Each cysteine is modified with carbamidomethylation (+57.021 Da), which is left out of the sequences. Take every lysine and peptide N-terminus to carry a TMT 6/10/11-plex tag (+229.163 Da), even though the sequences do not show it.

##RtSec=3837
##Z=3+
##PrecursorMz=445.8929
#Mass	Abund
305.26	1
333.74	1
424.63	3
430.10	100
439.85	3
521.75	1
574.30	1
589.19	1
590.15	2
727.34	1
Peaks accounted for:
* 727.34 = y6
* 439.85 = parent-H2O+++
Sequence: HELGANM(ox)YR
Confidence: very likely
Calculated monoisotopic mass: 1334.6604 Da | Precursor error: -2.6 ppm | Neutral mass: 1334.657 Da | Order not fixed by the main ion series: H1-L3, G4-R9

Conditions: Organism(s): Rattus norvegicus. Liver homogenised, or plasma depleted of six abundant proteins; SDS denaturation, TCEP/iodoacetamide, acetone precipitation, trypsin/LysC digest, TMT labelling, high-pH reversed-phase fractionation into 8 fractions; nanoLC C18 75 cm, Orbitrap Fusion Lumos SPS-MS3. Conditions of this sample: strain: Han Wistar (RjHan:WI); time: 12 weeks on diet; diet: CDAA and CSAA animals mixed in one TMT plex. Digested with trypsin. Run on Orbitrap Fusion Lumos, fragmented with CID. Fragment tolerance: 0.5 m/z.